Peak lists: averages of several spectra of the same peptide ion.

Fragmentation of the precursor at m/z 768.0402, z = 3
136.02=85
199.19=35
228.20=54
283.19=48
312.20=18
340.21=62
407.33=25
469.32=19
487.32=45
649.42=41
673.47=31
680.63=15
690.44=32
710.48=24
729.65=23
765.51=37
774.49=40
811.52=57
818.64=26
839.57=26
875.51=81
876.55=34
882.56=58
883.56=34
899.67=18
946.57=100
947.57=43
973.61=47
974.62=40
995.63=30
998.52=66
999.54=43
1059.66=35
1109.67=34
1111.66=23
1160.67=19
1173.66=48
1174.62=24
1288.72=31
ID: QVEFYFSDINLATTEHLM(ox)K (99%)
Modified residues: oxidation on M18
Formula: C104H156N24O33S
Calculated mass: 2301.0987 Da
Intensity explained: 61%
Backbone bonds with an ion: 10 of 18
Annotated peaks: 946.57 (y8); 136.02 (immonium Y); 875.51 (y7); 998.52 (b8-18); 340.21 (b3-17); 228.20 (b2); 1173.66 (y10); 973.61 (y16^2); 487.32 (b4-17); 947.57 (y8 isotope); 999.54 (b8-18 isotope); 649.42 (b5-18 or y16^3); 774.49 (y6); 1059.66 (y9); 876.55 (y7 isotope); 673.47 (y5); 818.64 (y14^2); 407.33 (y3); 1174.62 (y10 isotope); 1111.66 (b9-18)

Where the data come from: Sample organism: Zea mays. Fragmentation by HCD. Fragment m/z values are accurate only to about 0.5.